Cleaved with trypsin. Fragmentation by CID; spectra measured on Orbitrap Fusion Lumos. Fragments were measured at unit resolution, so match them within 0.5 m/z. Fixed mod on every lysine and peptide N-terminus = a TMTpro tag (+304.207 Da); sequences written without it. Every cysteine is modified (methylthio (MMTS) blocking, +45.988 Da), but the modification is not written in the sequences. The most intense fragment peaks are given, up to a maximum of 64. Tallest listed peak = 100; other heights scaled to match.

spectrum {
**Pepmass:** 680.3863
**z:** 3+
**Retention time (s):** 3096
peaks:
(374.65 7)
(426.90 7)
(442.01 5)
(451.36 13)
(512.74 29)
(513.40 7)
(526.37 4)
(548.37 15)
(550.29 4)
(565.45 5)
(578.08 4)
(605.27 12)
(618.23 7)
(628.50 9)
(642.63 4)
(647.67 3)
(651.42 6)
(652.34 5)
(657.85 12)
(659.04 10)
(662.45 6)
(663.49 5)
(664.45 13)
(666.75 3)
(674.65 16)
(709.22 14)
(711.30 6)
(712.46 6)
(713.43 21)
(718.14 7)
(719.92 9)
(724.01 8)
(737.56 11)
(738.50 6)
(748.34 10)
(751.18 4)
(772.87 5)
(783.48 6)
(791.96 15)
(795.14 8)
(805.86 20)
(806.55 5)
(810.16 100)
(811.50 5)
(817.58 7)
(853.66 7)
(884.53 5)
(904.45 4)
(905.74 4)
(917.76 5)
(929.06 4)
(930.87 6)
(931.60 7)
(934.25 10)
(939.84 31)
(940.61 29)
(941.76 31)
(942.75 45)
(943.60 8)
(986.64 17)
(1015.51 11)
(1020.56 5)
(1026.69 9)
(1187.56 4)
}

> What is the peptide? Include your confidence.
KDGDMTAFNK
How sure: high

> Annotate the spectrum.
y1 = 451.36, b4++ = 512.74, y2-NH3 = 548.37, y2 = 565.45, b7++ = 664.45, prec-H2O+++ = 674.65, y3 = 712.46, b1 = 737.56, b1 isotope = 738.50, y4 = 783.48, b9++ = 795.14, y5 = 884.53, y6 = 1015.51, y8 = 1187.56